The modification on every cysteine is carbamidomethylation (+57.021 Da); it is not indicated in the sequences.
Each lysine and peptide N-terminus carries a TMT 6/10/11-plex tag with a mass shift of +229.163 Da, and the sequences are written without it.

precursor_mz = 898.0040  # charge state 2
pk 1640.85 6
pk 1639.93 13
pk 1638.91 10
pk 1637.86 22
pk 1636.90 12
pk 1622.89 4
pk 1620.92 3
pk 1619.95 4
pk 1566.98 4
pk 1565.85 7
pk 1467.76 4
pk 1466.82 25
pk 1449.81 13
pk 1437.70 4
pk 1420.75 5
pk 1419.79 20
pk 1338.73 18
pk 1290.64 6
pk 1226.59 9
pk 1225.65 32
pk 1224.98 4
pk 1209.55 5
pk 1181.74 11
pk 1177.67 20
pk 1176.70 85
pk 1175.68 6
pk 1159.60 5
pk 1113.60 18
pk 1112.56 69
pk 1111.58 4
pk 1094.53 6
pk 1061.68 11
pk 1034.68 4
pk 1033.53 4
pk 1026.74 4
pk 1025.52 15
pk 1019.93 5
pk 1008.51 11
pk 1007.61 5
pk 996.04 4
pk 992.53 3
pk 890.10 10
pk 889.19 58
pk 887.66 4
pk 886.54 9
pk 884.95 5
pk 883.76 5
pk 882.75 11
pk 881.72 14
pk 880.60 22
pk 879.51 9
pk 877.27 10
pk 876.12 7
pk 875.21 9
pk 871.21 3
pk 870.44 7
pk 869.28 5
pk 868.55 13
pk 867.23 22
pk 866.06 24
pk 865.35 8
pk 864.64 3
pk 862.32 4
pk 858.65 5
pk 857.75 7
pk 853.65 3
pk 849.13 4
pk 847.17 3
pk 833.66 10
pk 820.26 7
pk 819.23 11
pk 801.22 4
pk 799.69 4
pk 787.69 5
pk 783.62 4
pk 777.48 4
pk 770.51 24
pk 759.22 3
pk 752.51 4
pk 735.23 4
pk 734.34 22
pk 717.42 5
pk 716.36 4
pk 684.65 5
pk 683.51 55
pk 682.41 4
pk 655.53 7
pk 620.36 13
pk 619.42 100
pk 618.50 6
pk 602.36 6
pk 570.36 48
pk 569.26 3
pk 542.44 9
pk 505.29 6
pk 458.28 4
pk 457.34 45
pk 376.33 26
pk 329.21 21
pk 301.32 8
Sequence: VQLLSQYDNEK (prob. 0.99)
Elemental formula: C74[13C]8H133N17[15N]2O25; Calculated monoisotopic mass: 1793.9929 Da; Neutral mass: 1793.993 Da; Order not fixed by the main ion series: Q6-Y7
Labelled peaks: 301.32 -> a1, 329.21 -> b1, 376.33 -> y1, 457.34 -> b2, 458.28 -> b2 isotope, 505.29 -> y2, 542.44 -> a3, 570.36 -> b3, 602.36 -> y3-NH3, 619.42 -> y3, 620.36 -> y3 isotope, 655.53 -> a4, 683.51 -> b4, 684.65 -> b4 isotope, 716.36 -> y4-H2O, 717.42 -> y4-NH3, 734.34 -> y4, 735.23 -> y4 isotope, 752.51 -> b5-H2O, 770.51 -> b5, 879.51 -> y5-H2O, 880.60 -> b6-H2O, 881.72 -> b6-H2O isotope, 889.19 -> parent-H2O(2+), 1007.61 -> y6-H2O, 1008.51 -> y6-NH3, 1025.52 -> y6, 1061.68 -> b7, 1094.53 -> y7-H2O, 1112.56 -> y7, 1113.60 -> y7 isotope, 1159.60 -> b8-NH3, 1176.70 -> b8, 1177.67 -> b8 isotope, 1225.65 -> y8, 1226.59 -> y8 isotope, 1290.64 -> b9, 1338.73 -> y9, 1419.79 -> b10, 1420.75 -> b10 isotope, 1449.81 -> y10-NH3, 1466.82 -> y10, 1467.76 -> y10 isotope

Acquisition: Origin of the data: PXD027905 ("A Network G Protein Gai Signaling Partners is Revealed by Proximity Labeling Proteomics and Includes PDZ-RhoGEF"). Sampled organism(s): Homo sapiens. Protease used: trypsin. MS/MS on Orbitrap Fusion, fragmentation by CID. The fragment scans are low resolution (about ±0.5 m/z).